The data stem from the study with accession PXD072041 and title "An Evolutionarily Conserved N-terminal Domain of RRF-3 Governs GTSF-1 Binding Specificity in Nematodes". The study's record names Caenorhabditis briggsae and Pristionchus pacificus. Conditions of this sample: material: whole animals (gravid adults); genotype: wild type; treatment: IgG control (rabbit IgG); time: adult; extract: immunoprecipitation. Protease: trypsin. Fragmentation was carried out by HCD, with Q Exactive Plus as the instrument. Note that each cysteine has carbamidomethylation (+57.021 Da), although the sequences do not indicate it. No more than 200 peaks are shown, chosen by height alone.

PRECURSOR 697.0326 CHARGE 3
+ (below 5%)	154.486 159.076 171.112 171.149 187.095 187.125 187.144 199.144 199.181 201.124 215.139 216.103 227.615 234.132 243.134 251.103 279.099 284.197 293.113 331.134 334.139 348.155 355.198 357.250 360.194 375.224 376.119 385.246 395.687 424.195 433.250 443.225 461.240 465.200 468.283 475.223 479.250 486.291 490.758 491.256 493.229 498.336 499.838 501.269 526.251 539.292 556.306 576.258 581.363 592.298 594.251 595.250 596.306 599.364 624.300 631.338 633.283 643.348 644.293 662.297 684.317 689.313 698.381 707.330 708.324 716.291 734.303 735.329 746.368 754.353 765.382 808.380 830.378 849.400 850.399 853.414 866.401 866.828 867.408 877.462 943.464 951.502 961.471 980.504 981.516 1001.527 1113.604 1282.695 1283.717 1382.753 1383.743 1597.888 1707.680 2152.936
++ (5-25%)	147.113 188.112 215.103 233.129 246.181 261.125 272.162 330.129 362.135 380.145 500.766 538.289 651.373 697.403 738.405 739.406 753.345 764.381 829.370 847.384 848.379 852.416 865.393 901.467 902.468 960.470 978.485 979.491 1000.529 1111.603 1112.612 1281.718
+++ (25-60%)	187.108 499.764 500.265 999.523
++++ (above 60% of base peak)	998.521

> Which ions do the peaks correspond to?
147.113 (y1 +K) | 246.181 (y2 +V) | 375.224 (y3 +E) | 538.289 (y4 +Y) | 651.373 (y5 +L) | 738.405 (y6 +S) | 901.467 (y7 +Y) | 998.521 (y8 +P) | 499.764 (y8^2) | 1111.603 (y9 +L) | 556.306 (y9^2) | 1281.718 (y11 +GL) | 1382.753 (y12 +T) | 215.103 (b2 +DV) | 330.129 (b3 +D) | 707.330 (b6 +YTL) | 808.380 (b7 +T) | 865.393 (b8 +G) | 978.485 (b9 +L) | 490.758 (y8-H2O^2) | 689.313 (b6-H2O) | 847.384 (b8-H2O) | 960.470 (b9-H2O) | 187.108 (a2) | 159.076 (internal TG) | 171.112 (internal GL) | 187.144 (internal TL-CO) | 201.124 (internal SL) | 215.139 (internal TL) | 233.129 (internal PY-CO) | 251.103 (internal YS) | 261.125 (internal PY) | 272.162 (internal LTG) | 279.099 (internal DY) | 284.197 (internal GLL) | 293.113 (internal YE) | 348.155 (internal PYS) | 362.135 (internal DYT-H2O) | 380.145 (internal DYT) | 385.246 (internal LTGL) | 461.240 (internal LPYS) | 479.250 (internal YTLT) | 493.229 (internal DYTL) | 624.300 (internal PYSLY) | 753.345 (internal PYSLYE) | 188.112 (a2 M+1) | 234.132 (internal PY-CO M+1) | 331.134 (b3 M+1) | 491.256 (y8-H2O^2 M+1) | 500.265 (y8^2 M+1) | 500.766 (y8^2 M+2) | 501.269 (y8^2 M+3) | 539.292 (y4 M+1) | 739.406 (y6 M+1) | 754.353 (internal PYSLYE M+1) | 866.401 (b8 M+1) | 867.408 (b8 M+2) | 902.468 (y7 M+1) | 961.471 (b9-H2O M+1) | 979.491 (b9 M+1) | 999.523 (y8 M+1) | 1000.529 (y8 M+2) | 1001.527 (y8 M+3) | 1112.612 (y9 M+1)

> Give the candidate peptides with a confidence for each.
1) DVDYTLTGLLPYSLYEVK - near certain, 99%

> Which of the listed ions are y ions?
y1, y2, y3, y4, y5, y6, y7, y8, y9, y11 and y12.

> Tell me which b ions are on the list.
b2, b3, b6, b7, b8 and b9.